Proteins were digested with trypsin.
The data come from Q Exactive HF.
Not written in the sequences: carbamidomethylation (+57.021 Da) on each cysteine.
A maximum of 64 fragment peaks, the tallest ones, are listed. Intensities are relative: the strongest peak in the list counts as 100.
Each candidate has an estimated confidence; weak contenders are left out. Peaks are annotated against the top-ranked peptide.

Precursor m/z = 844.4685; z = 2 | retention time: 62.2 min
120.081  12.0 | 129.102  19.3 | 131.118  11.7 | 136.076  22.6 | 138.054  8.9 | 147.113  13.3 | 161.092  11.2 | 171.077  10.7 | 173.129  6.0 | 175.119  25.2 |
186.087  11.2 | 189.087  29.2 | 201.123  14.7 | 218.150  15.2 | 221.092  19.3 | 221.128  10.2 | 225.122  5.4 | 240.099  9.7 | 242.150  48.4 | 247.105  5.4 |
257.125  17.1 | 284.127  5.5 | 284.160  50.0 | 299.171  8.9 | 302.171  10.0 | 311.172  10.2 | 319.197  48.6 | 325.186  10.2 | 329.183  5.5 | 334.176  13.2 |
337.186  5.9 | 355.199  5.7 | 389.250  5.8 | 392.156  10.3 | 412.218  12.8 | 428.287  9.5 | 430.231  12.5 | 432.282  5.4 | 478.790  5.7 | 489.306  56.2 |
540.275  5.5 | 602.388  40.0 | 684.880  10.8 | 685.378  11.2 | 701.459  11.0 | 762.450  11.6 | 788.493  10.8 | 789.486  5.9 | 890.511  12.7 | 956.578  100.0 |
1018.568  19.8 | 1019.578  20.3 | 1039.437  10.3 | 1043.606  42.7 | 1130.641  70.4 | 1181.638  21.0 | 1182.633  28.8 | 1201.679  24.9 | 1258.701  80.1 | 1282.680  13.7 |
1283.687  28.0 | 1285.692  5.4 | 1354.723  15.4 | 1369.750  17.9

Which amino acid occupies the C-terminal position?
K, lysine.

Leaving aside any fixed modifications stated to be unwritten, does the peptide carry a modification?
None.

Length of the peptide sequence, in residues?
Residue count: 18.

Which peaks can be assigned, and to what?
147.113	y1
218.150	y2
319.197	y3
432.282	y4
489.306	y5
602.388	y6
701.459	y7
788.493	y8
956.578	y10
478.790	y10^2
1043.606	y11
1130.641	y12
1201.679	y13
1258.701	y14
189.087	b2
302.171	b3
430.231	b4
129.102	y1-H2O
201.123	y2-NH3
684.880	y15-H2O^2
685.378	y15-NH3^2
171.077	b2-H2O
284.160	b3-H2O
412.218	b4-H2O
540.275	b6-H2O
161.092	a2
186.087	int. QG
242.150	int. LQ
257.125	int. QGA
299.171	int. LQG
311.172	int. SLQ-H2O
329.183	int. SLQ
355.199	int. PASV

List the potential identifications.
1. TSLQGASSPASVIGLTAK - very high, 99%

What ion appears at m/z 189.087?
The peak at m/z 189.087 is the ion b2, which here means the first 2 residues (TS), charge 1+.

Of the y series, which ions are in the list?
y1, y2, y3, y4, y5, y6, y7, y8, y10, y11, y12, y13 and y14.

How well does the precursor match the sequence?
Theoretical m/z 844.4649; mass error +4.3 ppm.

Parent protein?
Vitellogenin domain-containing protein (DPMN_105052, A0A9D4HGC0), residues 25 to 42.